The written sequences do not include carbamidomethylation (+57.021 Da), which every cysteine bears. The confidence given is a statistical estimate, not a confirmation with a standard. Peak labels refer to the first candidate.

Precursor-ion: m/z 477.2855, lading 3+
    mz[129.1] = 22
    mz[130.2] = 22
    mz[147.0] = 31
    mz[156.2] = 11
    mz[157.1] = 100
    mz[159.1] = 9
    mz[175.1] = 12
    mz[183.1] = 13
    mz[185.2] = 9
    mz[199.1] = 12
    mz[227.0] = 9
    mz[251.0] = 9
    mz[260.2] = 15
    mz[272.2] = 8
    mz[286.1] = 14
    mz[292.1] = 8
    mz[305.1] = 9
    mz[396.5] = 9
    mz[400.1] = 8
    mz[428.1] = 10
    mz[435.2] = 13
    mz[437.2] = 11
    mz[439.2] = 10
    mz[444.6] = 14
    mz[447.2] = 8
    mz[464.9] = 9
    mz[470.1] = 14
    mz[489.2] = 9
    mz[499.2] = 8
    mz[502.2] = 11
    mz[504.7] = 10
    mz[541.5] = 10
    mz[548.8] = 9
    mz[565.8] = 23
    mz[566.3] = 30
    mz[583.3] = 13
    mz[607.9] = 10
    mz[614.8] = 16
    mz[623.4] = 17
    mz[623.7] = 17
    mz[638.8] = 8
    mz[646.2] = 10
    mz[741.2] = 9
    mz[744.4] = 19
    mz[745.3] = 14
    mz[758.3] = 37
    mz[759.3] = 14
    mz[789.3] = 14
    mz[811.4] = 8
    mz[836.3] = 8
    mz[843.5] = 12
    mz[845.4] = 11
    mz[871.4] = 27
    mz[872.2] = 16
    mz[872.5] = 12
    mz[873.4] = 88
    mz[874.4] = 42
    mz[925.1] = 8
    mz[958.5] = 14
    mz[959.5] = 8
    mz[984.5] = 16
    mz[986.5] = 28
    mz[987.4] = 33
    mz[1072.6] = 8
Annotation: 147.0 y1 +K | 260.2 y2 +L | 502.2 y4 +EL | 565.8 y9 2+ | 623.4 y10 2+ +D | 185.2 b2 +AI | 464.9 b8 2+ | 129.1 y1-H2O | 583.3 y5-H2O | 157.1 a2 | 272.2 a3 | 811.4 y7 or b7-H2O
Best match: AIDYRPLVELLK
Chance of being right: 99%
Elemental formula: C67H112N16O18
Matched intensity: 25%
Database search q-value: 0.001
Protein match: DNA 3'-5' helicase (Tery_4412, Q10WH4)
Protein positions: 42-53
Protein's organism: Trichodesmium erythraeum

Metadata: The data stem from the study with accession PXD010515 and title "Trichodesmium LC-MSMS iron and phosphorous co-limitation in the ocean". The sample was sourced from Trichodesmium erythraeum IMS101. The sample: strain: IMS101. Digestion: trypsin. Mass spectrometer used: Orbitrap Fusion. Low-resolution MS/MS; allow 0.5 m/z on fragment masses.